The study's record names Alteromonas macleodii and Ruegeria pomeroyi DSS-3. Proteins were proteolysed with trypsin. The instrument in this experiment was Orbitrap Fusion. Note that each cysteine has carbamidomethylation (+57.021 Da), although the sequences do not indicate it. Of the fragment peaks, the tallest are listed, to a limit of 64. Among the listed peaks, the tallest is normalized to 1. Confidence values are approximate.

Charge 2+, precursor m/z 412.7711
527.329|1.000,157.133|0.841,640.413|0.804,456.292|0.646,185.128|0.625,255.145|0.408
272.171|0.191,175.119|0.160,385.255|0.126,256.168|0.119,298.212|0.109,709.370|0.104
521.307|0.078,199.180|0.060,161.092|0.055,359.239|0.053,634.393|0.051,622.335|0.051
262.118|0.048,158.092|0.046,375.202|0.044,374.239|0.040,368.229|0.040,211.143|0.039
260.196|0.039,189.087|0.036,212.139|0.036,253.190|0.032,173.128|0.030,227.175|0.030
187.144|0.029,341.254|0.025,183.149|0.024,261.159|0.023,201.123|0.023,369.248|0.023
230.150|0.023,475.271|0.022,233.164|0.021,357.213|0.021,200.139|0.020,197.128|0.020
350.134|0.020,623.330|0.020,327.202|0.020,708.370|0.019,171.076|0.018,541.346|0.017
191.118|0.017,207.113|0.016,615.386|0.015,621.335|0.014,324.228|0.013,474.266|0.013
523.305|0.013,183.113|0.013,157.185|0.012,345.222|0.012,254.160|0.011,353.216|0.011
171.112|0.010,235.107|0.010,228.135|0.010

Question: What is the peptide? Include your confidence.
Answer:
* ALLAALPR (99%)

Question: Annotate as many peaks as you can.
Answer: 157.133 is a2 | 158.092 is y1-NH3 | 175.119 is y1 | 183.149 is internal LP-CO | 185.128 is b2 | 199.180 is internal LL-CO | 211.143 is internal LP | 227.175 is internal LL | 254.160 is y2-H2O | 255.145 is y2-NH3 | 256.168 is internal LAA | 272.171 is y2 | 298.212 is b3 | 341.254 is a4 | 353.216 is internal AALP | 368.229 is y3-NH3 | 369.248 is b4 | 385.255 is y3 | 456.292 is y4 | 527.329 is y5 | 640.413 is y6
Further peaks fit a co-eluting peptide: ISFDLAR, 2+, precursor 411.23. Ions: 201.123 is b2 | 359.239 is y3 | 474.266 is y4 | 621.335 is y5 | 708.370 is y6